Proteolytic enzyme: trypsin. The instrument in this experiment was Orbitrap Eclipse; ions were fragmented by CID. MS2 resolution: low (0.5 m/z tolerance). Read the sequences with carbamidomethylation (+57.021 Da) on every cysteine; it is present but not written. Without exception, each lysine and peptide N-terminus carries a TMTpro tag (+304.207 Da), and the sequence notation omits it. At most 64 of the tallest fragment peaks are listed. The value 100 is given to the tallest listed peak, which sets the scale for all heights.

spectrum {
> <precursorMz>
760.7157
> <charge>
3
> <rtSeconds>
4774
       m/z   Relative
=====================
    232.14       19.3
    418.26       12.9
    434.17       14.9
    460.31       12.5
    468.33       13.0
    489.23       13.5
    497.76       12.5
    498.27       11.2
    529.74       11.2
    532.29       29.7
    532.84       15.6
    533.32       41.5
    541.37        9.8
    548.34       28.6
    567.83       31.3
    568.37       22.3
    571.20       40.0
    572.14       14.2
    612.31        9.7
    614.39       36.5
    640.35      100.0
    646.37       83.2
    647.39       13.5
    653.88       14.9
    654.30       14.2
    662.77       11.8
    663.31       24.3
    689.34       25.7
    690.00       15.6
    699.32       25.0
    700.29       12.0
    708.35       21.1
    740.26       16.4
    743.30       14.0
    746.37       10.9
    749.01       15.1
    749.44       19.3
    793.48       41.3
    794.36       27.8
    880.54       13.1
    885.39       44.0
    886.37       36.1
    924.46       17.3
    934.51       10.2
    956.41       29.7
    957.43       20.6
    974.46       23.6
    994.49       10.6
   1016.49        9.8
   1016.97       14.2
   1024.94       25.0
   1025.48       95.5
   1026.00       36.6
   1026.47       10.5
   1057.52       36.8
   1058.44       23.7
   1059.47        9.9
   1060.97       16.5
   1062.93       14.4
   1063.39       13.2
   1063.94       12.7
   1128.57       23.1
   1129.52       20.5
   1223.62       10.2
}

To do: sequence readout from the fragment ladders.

Neutral mass 2279.125 Da (precursor m/z 760.7157, 3+).

y ladder from the C-terminus, baseline water + proton = 19.018:
y2 232.14: +213.12 = a gap, perhaps G + R, or N + V
y4 434.17: +202.03 = a gap, perhaps A + M, or D + S, or T + T
y5 571.20: +137.03 = H
y6 699.32: +128.12 = Q
y7 885.39: +186.07 = W
y8 956.41: +71.02 = A
y9 1057.52: +101.11 = T
y10 1128.57: +71.05 = A
MH+ minus the last y ion: 1151.56 = residues not identified by this step

b fragments, read from the N-terminus, starting with one proton (1.007):
b1 418.26: +417.25 = L/I with the terminal +304.21
b2 533.32: +115.06 = D
b3 646.37: +113.05 = L/I
b4 793.48: +147.11 = F
b5 880.54: +87.06 = S
b(n) 994.49: +113.95 = a gap consistent with N, or G + G
b(n) 1223.62: +229.13 = a gap, perhaps D + N, or Q + T

Joining the ladders at b 994.49 and y 1128.57: 158.08 = a gap, perhaps A + S, or G + T

From these steps alone: LDLFS<113.95><158.08>ATAWQH<202.03><213.12>. Leu and Ile weigh the same, so both are written L.

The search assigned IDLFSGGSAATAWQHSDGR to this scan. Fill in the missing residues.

GG weighs 114.043, for the gap of 113.95.
SA weighs 158.069, for the gap of 158.08.
SD weighs 202.059, for the gap of 202.03.
GR weighs 213.123, for the gap of 213.12.
Total: 2279.126 Da calculated, 2279.125 Da from the precursor.

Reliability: 99%
Annotated peaks: 232.14: y_2, 434.17: y_4, 571.20: y_5, 699.32: y_6, 885.39: y_7, 956.41: y_8, 1057.52: y_9, 529.74: y_9^2, 1128.57: y_10, 418.26: b_1, 533.32: b_2, 646.37: b_3, 793.48: b_4, 880.54: b_5, 994.49: b_7, 1223.62: b_10, 612.31: b_10^2, 662.77: b_11^2, 924.46: b_15^2, 1025.48: b_17^2, 567.83: b_9-H2O^2, 653.88: b_11-H2O^2, 689.34: b_12-H2O^2, 572.14: y_5 13C, 647.39: b_3 13C, 700.29: y_6 13C, 957.43: y_8 13C, 1058.44: y_9 13C, 1129.52: y_10 13C